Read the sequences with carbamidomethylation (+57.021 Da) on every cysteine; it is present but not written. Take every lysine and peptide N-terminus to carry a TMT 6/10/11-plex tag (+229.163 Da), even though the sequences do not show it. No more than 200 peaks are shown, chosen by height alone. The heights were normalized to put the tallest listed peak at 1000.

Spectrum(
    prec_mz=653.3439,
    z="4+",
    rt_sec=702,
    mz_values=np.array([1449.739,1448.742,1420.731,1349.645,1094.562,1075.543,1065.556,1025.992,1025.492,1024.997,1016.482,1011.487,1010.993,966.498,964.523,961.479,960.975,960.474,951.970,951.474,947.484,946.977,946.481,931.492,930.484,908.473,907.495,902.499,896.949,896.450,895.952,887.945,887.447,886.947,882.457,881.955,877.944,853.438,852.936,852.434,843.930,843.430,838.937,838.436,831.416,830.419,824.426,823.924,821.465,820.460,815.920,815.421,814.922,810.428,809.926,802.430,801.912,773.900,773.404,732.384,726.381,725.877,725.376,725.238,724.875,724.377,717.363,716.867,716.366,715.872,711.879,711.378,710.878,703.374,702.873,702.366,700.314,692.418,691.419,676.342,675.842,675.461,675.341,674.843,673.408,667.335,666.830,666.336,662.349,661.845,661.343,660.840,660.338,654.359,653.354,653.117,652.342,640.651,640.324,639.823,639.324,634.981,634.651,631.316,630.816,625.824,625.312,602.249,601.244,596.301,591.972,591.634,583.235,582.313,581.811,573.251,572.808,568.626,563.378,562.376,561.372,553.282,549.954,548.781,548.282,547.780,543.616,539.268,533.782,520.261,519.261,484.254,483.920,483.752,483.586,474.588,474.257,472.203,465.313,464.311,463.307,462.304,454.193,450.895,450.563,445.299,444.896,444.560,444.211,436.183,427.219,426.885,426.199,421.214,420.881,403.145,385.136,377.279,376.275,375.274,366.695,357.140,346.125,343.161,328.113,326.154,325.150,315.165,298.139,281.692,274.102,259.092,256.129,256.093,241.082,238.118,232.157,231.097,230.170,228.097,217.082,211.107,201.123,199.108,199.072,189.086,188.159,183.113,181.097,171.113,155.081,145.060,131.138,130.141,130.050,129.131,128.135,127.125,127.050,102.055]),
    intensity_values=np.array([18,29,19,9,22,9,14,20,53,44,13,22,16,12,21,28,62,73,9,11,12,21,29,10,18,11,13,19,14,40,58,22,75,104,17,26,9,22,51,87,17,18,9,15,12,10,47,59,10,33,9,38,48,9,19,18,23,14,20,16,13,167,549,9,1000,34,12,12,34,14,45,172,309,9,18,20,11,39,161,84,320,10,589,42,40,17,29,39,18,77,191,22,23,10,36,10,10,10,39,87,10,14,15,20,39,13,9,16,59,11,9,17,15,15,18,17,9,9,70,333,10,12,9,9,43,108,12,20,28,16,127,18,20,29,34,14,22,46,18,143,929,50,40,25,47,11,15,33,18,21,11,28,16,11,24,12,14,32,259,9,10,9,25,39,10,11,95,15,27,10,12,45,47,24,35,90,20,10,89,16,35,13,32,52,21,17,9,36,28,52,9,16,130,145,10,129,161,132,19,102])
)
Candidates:
1. SSDGRPHQPSAVPTGSEEVSK - very high, 99%
Modified residues: only the fixed ones
Calculated monoisotopic mass: 2609.3451 Da
Mass error: +0.5 ppm
Cleavages seen: 16 of 20
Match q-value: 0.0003
Protein match: ARF guanine nucleotide exchange factor 1 (ARFGEF1, A0A8V0XC58)
Taxon: Gallus gallus
Order not fixed by the main ion series: S1-D3, G4-R5, P6-H7
Matched peaks: 376.275: y1 +K, 463.307: y2 +S, 232.157: y2++, 562.376: y3 +V, 281.692: y3++, 691.419: y4 +E, 820.460: y5 +E, 907.495: y6 +S, 1065.556: y8 +TG, 581.811: y9++ +P, 519.261: b3 +SSD, 732.384: b5 +GR, 366.695: b5++, 966.498: b7 +PH, 483.752: b7++, 1094.562: b8 +Q, 547.780: b8++, 596.301: b9++ +P, 639.823: b10++ +S, 426.885: b10+++, 675.341: b11++ +A, 450.563: b11+++, 1448.742: b12 +V, 724.875: b12++, 483.586: b12+++, 773.404: b13++ +P, 823.924: b14++ +T, 852.434: b15++ +G, 568.626: b15+++, 895.952: b16++ +S, 960.474: b17++ +E, 1024.997: b18++ +E, 445.299: y2-H2O, 673.408: y4-H2O, 572.808: y9-H2O++, 539.268: b8-NH3++, 630.816: b10-H2O++, 666.336: b11-H2O++, 715.872: b12-H2O++, 716.366: b12-NH3++, 814.922: b14-H2O++, 843.430: b15-H2O++, 886.947: b16-H2O++, 951.474: b17-H2O++, 1016.482: b18-NH3++, 127.050: int(GS-H2O), 145.060: int(GS), 171.113: int(AV), 181.097: int(PT-H2O), 189.086: int(SE-CO), 199.072: int(SE-H2O), 199.108: int(PT), 217.082: int(SE), 231.097: int(EE-CO), 238.118: int(PSA-H2O), 241.082: int(EE-H2O), 256.093: int(GSE-H2O), 256.129: int(PSA), 259.092: int(EE), 274.102: int(GSE), 328.113: int(SEE-H2O), 343.161: int(PTGS), 346.125: int(SEE), 403.145: int(GSEE), 472.203: int(PTGSE), 601.244: int(PTGSEE), 102.055: E immonium, 230.170: cleaved tag, 127.125: reporter, 128.135: reporter, 129.131: reporter, 130.141: reporter, 131.138: reporter, 377.279: y1 isotope, 427.219: b10+++ isotope, 450.895: b11+++ isotope, 464.311: y2 isotope, 465.313: y2 2nd isotope, 483.920: b12+++ isotope, 484.254: b12+++ 2nd isotope, 520.261: b3 isotope, 548.282: b8++ isotope, 548.781: b8++ 2nd isotope, 563.378: y3 isotope, 582.313: y9++ isotope, 602.249: int(PTGSEE) isotope, 631.316: b10-H2O++ isotope, 640.324: b10++ isotope, 675.842: b11++ isotope, 676.342: b11++ 2nd isotope, 692.418: y4 isotope, 716.867: b12-NH3++ isotope, 717.363: b12-NH3++ 2nd isotope, 725.376: b12++ isotope, 725.877: b12++ 2nd isotope, 726.381: b12++ 3rd isotope, 773.900: b13++ isotope, 815.421: b14-H2O++ isotope, 815.920: b14-H2O++ 2nd isotope, 821.465: y5 isotope, 824.426: b14++ isotope, 843.930: b15-H2O++ isotope, 852.936: b15++ isotope, 853.438: b15++ 2nd isotope, 887.447: b16-H2O++ isotope, 887.945: b16-H2O++ 2nd isotope, 896.450: b16++ isotope, 896.949: b16++ 2nd isotope, 951.970: b17-H2O++ isotope, 960.975: b17++ isotope, 961.479: b17++ 2nd isotope, 1025.492: b18++ isotope, 1025.992: b18++ 2nd isotope, 1449.739: b12 isotope

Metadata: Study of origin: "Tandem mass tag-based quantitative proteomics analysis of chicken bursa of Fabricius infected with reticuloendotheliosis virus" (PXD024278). The biological source of the sample is Gallus gallus. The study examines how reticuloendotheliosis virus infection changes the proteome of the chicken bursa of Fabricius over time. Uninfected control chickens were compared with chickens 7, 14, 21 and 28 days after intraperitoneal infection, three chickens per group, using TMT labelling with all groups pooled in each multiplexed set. Experimental condition: strain: specific-pathogen-free chicken; material: bursa of Fabricius; fraction: 5. Cleaved with trypsin. Data were collected with HCD fragmentation on Q Exactive Plus.